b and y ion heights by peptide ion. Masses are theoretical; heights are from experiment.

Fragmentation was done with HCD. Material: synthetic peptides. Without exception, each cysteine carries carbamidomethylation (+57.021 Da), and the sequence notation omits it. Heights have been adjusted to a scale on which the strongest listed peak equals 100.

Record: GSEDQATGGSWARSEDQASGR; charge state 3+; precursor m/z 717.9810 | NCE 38
145.061 <15> (b2);
175.119 <22> (y1);
274.103 <6> (b3);
319.172 <5> (y3);
389.130 <13> (b4);
390.210 <8> (y4);
503.239 <8> (y9++);
518.268 <62> (y5);
538.758 <8> (y10++);
631.797 <5> (y11++);
633.295 <13> (y6);
675.313 <10> (y12++);
703.824 <20> (y13++);
732.335 <74> (y14++);
762.338 <7> (y7);
782.859 <100> (y15++);
818.377 <93> (y16++);
849.370 <21> (y8);
882.406 <34> (y17++);
939.920 <23> (y18++)

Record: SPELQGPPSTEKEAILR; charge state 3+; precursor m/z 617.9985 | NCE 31
175.119 <9> (y1);
185.092 <39> (b2);
288.203 <3> (y2);
314.135 <8> (b3);
365.235 <3> (y6++);
401.287 <2> (y3);
427.219 <5> (b4);
472.324 <8> (y4);
480.280 <2> (y8++);
555.277 <4> (b5);
572.322 <9> (y10++);
620.848 <5> (y11++);
649.359 <11> (y12++);
690.836 <1> (b13++);
709.352 <2> (b7);
713.388 <6> (y13++);
729.462 <5> (y6);
769.930 <4> (y14++);
834.452 <100> (y15++);
858.504 <3> (y7);
959.552 <3> (y8);
1143.637 <7> (y10)

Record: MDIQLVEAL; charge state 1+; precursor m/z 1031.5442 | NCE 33
132.102 <7> (y1);
247.075 <67> (b2);
360.159 <77> (b3);
488.217 <100> (b4);
601.301 <68> (b5);
700.370 <14> (b6);
900.450 <13> (b8)